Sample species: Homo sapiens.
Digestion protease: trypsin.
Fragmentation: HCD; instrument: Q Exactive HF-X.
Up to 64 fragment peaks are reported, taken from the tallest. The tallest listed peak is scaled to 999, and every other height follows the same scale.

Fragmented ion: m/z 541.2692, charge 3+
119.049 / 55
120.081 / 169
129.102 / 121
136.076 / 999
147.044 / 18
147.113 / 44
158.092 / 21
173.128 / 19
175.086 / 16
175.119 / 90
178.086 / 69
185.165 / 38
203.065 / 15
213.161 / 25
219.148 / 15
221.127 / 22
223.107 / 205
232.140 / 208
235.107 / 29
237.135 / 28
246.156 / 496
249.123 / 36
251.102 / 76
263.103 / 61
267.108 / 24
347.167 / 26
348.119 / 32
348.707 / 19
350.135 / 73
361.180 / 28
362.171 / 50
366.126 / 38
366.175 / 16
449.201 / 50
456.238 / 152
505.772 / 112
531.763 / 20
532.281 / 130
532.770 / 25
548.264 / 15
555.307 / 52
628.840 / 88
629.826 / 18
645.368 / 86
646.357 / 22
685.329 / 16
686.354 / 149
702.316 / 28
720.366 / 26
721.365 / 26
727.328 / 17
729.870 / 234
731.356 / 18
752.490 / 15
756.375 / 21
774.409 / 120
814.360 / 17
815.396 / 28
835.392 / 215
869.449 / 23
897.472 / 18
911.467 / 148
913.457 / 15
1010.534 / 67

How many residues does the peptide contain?
14 residues in total.

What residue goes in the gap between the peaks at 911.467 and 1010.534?
The gap amounts to 99.067; the matching residue is valine (V) at residue mass 99.068.

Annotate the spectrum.
- imm(Y), 136.076
- y13++, 729.870
- y2, 232.140
- a2, 223.107
- imm(F), 120.081
- y8++, 456.238
- y12++, 686.354
- y8, 911.467
- y5, 532.281
- y7, 774.409
- y9++, 505.772
- y1, 175.119
- y11++, 628.840
- y6, 645.368
- b2, 251.102
- int. SDF, 350.135
- y9, 1010.534
- int. DF, 263.103
- y10++, 555.307
- int. SDFV, 449.201
- int. DFV, 362.171
- b3, 366.126
- b3-H2O, 348.119
- int. DF-CO, 235.107
- int. VH, 237.135
- y3, 347.167
- int. HE, 267.108
- y1-NH3, 158.092
- int. VHE, 366.175
- int. SD, 203.065

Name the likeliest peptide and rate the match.
YSDFVVHEIGKDGR, 99%